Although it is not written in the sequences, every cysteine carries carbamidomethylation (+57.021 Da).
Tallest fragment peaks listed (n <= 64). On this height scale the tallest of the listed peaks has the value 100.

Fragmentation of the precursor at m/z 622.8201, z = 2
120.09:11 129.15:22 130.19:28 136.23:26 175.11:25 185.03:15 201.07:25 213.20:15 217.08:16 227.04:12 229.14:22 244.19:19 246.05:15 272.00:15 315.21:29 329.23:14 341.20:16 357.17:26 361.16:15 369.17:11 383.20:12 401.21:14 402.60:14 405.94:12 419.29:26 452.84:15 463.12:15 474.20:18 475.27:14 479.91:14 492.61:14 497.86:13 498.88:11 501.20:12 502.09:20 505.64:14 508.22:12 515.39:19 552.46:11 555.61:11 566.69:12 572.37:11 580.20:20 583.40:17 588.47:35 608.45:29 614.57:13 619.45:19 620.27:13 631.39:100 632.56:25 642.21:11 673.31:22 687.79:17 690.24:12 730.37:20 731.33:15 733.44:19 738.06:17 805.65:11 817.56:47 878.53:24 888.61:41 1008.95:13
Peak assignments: 175.11 y1, 419.29 y3, 631.39 y5, 730.37 y6, 817.56 y7, 888.61 y8, 229.14 b2, 357.17 b3, 515.39 b5, 401.21 y3-H2O, 201.07 a2, 329.23 a3, 632.56 y5 isotope
Candidate peptides:
1. IDQASVPDLMR (99%)
PTMs: none
Chemical formula: C52H89N15O18S
Calculated monoisotopic mass: 1243.6231 Da
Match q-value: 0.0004
From protein: Acid phosphatase (Mchl_1849, B7KV41)
Measured neutral mass: 1243.626 Da
Order taken from the database: I1-D2, P7-D8, L9-M10

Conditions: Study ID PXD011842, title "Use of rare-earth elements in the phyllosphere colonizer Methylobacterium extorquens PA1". Sample origin: Methylorubrum extorquens PA1. The sample: strain: PA1; material: bacterial cells. The proteins were cleaved with trypsin. How were the spectra acquired? On Orbitrap Fusion, using HCD. The fragment scans are low resolution (about ±0.5 m/z).